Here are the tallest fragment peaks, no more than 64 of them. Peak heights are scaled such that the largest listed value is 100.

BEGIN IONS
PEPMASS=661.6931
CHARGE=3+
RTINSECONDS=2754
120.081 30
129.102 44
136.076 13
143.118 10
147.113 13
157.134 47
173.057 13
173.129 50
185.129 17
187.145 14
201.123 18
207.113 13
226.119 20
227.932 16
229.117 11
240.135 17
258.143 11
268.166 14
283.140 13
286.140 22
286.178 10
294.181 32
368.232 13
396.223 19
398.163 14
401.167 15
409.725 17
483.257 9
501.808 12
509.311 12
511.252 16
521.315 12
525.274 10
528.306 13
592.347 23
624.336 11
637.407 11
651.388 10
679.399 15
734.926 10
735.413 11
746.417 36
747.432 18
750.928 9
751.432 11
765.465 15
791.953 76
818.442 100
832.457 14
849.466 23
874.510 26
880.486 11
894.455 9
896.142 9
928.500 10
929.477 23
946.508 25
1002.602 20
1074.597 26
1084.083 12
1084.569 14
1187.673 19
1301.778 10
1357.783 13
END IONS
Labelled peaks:
| m/z | ion |
|---|---|
| 147.11 | y1 |
| 294.18 | y2 |
| 521.32 | y5 |
| 592.35 | y6 |
| 818.44 | y8 |
| 409.73 | y8^2 |
| 946.51 | y9 |
| 1074.60 | y10 |
| 1187.67 | y11 |
| 1357.78 | y13 |
| 679.40 | y13^2 |
| 791.95 | y15^2 |
| 849.47 | y16^2 |
| 173.06 | b2 |
| 286.14 | b3 |
| 401.17 | b4 |
| 129.10 | y1-18 |
| 928.50 | y9-18 |
| 929.48 | y9-17 |
| 258.14 | a3 |
| 201.12 | internal ID-28 |
| 226.12 | internal PQ |
| 229.12 | internal ID |
| 283.14 | internal PQG |
| 396.22 | internal PQGL |
| 483.26 | internal KQPE |
| 509.31 | internal PQGLL |
| 637.41 | internal PQGLLK |
| 120.08 | imm F |
Rank 1: DGIDPQGLLKQPEAGGIFK
ID confidence: 99%
Chemical formula: C89H143N23O28; Error: +5.1 ppm; Matched intensity: 55%; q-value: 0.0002; Organism: Heterocephalus glaber

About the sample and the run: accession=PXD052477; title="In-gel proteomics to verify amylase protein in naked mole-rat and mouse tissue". The study's record names Mus musculus and Heterocephalus glaber. Experimental condition: extract: in-gel tryptic digest. Protein cleavage by trypsin. Recorded with HCD fragmentation (instrument: Orbitrap Exploris 480).